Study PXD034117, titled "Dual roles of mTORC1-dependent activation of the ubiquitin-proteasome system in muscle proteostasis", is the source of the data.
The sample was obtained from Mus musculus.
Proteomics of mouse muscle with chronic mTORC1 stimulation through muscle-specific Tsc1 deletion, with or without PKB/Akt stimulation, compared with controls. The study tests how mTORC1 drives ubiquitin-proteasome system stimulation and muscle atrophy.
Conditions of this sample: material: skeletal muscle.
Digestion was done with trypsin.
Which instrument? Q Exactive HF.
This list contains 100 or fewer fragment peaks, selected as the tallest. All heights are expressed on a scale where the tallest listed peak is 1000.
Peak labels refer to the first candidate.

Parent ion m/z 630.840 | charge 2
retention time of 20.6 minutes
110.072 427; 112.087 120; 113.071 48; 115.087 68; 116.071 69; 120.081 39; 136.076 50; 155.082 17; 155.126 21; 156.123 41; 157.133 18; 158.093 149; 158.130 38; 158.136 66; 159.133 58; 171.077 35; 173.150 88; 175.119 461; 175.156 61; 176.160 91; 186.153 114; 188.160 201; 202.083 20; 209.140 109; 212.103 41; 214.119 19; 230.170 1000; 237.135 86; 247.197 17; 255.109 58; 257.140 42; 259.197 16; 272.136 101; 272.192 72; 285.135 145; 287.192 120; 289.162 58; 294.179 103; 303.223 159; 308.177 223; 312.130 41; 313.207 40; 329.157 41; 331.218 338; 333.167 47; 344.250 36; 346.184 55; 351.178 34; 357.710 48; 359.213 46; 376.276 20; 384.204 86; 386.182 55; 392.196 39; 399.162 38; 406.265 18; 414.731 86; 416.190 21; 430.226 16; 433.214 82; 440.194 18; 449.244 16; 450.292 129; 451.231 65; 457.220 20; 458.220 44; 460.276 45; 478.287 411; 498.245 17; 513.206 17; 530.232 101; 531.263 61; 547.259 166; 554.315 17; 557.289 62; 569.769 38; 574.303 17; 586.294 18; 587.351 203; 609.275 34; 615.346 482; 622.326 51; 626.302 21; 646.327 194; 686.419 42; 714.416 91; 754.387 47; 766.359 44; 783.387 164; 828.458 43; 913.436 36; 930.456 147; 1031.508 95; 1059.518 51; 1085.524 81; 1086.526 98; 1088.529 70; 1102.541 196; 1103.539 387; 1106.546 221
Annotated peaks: immonium H = 110.072 | immonium R-NH3 = 112.087 | immonium F = 120.081 | y1-NH3 = 158.093 | y1 = 175.119 | int. NS = 202.083 | int. HV-CO = 209.140 | int. VN = 214.119 | tag ion = 230.170 | int. HV = 237.135 | int. FH-CO = 257.140 | y2-NH3 = 272.136 | int. FH = 285.135 | y2 = 289.162 | a1 = 303.223 | y3-NH3 = 329.157 | b1 = 331.218 | y3 = 346.184 | int. HVN = 351.178 | b4²⁺ = 357.710 | int. FHV = 384.204 | y7²⁺ = 392.196 | b5²⁺ = 414.731 | y4-NH3 = 416.190 | y4 = 433.214 | b6-H2O²⁺ = 449.244 | a2 = 450.292 | y8-NH3²⁺ = 457.220 | b2-H2O = 460.276 | b2 = 478.287 | int. FHVN = 498.245 | y5-NH3 = 530.232 | y5 = 547.259 | a3 = 587.351 | b3 = 615.346 | prec-NH3²⁺ = 622.326 | y6 = 646.327 | a4 = 686.419 | b4 = 714.416 | y7-NH3 = 766.359 | y7 = 783.387 | b5 = 828.458 | y8-NH3 = 913.436 | y8 = 930.456
Peptide candidates:
1. (tmt)-TFHVNSGNR | confident
Formula: C51[13C]4H86N17[15N]O16; Intensity explained: 62%; Bonds covered: 8 of 8; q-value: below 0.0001; Protein's organism: Mus musculus